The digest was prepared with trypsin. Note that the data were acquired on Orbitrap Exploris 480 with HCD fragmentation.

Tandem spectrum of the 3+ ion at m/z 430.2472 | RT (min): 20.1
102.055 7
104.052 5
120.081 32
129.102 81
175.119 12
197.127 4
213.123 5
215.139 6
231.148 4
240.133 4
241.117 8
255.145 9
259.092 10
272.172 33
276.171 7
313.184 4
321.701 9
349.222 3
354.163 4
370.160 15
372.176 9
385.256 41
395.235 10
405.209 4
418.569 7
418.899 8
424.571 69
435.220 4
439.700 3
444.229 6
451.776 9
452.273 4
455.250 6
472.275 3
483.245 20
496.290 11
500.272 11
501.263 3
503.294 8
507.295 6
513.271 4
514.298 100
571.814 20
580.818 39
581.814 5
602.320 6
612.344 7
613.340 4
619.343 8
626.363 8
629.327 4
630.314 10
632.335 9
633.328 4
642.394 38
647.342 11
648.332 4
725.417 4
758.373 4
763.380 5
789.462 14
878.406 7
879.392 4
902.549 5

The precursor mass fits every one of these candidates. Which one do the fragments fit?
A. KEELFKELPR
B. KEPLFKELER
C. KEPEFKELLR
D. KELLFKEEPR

The answer is A. A count of matched b and y ions gives 13 for A, 2 for B, 3 for C and 3 for D.

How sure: 99%
Assignments: 514.298 = y4; 424.571 = prec-NH3³⁺; 385.256 = y3; 580.818 = y9²⁺; 642.394 = y5; 272.172 = y2; 120.081 = imm. F; 571.814 = y9-H2O²⁺; 483.245 = b4-NH3; 370.160 = b3-NH3; 789.462 = y6; 175.119 = y1; 500.272 = b4; 647.342 = b5; 496.290 = y4-H2O; 259.092 = internal EE; 395.235 = y6²⁺; 630.314 = b5-NH3; 372.176 = internal EEL; 321.701 = y5²⁺; 255.145 = y2-NH3; 451.776 = y7²⁺; 619.343 = a5; 241.117 = b2-NH3; 102.055 = imm. E; 276.171 = internal FK; 444.229 = b7-NH3²⁺; 507.295 = y8-H2O²⁺; 902.549 = y7; 240.133 = b2-H2O; 313.184 = y5-NH3²⁺; 354.163 = internal EEL-H2O; 629.327 = b5-H2O; 472.275 = a4